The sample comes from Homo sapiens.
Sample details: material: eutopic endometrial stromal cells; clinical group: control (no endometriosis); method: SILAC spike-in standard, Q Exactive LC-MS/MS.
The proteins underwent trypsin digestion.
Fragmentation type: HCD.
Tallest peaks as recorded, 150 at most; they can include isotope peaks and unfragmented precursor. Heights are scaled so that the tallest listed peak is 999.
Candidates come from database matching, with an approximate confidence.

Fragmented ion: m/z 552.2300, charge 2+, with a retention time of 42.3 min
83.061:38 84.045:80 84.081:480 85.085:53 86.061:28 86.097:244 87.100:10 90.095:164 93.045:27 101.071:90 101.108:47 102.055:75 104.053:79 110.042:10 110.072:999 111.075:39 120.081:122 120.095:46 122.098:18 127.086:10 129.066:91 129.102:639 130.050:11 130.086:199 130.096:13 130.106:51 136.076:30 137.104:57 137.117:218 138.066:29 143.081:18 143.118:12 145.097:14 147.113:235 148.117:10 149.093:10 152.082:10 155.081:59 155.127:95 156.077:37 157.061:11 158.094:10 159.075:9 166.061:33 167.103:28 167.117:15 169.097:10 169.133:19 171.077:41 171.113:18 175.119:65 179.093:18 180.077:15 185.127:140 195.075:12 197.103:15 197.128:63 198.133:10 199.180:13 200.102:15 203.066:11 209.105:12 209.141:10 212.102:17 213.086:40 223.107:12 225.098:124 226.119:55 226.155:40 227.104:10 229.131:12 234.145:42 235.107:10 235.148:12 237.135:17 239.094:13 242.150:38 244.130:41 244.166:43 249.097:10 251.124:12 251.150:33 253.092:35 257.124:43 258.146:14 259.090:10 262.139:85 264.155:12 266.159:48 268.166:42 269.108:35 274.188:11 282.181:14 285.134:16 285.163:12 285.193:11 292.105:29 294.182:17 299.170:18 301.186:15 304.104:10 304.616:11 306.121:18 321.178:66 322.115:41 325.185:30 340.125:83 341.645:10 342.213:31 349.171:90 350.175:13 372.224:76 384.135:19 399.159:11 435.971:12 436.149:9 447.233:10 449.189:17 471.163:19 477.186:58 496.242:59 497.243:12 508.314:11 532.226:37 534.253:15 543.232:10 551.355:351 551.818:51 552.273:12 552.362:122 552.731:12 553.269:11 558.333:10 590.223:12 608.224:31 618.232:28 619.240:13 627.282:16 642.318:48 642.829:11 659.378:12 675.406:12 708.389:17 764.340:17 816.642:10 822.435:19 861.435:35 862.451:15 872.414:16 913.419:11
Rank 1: HSDHMFSDK [0.99]
Modifications: none; Theoretical neutral mass: 1102.4502 Da; Share of listed intensity explained: 47%; Precursor neutral mass: 1102.445 Da; Stretches of unproven order: H1-S2
Marked peaks: 84.081 immonium K-NH3, 85.085 immonium K-NH3 M+1, 101.108 immonium K, 104.053 immonium M, 110.072 immonium H, 111.075 immonium H M+1, 120.081 immonium F, 129.102 y1-H2O, 130.086 y1-NH3, 147.113 y1, 148.117 y1 M+1, 197.103 a2, 225.098 b2, 239.094 b4++, 244.130 y2-H2O, 262.139 y2, 304.616 b5++, 322.115 b3-H2O, 340.125 b3, 349.171 y3, 350.175 y3 M+1, 384.135 DHM internal, 449.189 a4, 471.163 SDHM internal, 477.186 b4, 496.242 y4, 497.243 y4 M+1, 543.232 p-H2O++, 590.223 b5-H2O, 608.224 b5, 627.282 y5, 764.340 y6